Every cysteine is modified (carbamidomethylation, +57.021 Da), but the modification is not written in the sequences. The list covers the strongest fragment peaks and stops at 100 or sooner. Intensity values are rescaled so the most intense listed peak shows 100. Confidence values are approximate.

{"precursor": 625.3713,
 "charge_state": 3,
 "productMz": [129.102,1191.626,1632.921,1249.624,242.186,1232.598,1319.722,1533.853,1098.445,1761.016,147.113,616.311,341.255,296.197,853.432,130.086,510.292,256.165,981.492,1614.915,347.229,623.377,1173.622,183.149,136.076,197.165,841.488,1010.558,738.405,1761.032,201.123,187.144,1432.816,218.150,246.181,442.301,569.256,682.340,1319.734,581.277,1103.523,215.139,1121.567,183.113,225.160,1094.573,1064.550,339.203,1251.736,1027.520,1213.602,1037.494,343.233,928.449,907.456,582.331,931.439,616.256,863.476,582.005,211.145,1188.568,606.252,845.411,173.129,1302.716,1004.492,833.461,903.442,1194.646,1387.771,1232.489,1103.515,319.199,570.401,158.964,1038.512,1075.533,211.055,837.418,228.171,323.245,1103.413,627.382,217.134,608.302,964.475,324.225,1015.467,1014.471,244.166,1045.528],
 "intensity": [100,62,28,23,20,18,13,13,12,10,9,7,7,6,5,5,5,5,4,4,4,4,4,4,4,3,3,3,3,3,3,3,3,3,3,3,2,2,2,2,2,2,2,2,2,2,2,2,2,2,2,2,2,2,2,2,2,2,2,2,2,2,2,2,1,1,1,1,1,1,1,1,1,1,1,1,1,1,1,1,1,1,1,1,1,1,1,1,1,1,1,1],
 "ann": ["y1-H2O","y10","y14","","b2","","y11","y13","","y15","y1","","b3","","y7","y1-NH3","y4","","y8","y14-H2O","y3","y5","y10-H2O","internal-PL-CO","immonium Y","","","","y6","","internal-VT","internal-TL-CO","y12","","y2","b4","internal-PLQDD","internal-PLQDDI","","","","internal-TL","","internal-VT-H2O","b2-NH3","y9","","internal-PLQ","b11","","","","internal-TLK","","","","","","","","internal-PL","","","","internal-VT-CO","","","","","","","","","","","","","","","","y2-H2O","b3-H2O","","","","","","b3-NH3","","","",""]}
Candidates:
1. LKVTLKPLQDDIYTVK	high, 99%
Modified residues: none | Mass error: -0.2 ppm | Matched intensity: 70% | Source protein: Putative Copper resistance D domain protein (NCAV_1576, A0A2K5ASY5) | Protein positions: 91-106 | Organism: Candidatus Nitrosocaldus | Neutral mass: 1873.092 Da | Order taken from the database: none

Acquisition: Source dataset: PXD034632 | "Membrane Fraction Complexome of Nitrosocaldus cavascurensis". Biological source: Candidatus Nitrosocaldus cavascurensis. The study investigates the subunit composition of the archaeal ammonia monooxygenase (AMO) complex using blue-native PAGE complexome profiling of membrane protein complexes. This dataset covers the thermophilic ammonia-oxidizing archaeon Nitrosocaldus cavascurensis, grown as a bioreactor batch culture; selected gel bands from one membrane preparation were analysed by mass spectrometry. Recorded for this sample: material: cell membrane fraction; medium: freshwater medium with 1 mM ammonium chloride and 1 mM pyruvate; setting: bioreactor batch culture at 68 °C, pH 7.0; extract: n-dodecyl-beta-D-maltoside solubilized membrane proteins, blue-native PAGE gel bands. Digestion was done with trypsin. MS/MS acquired on Q Exactive HF. Fragment peaks have been charge-reduced to 1+ wherever their charge could be determined.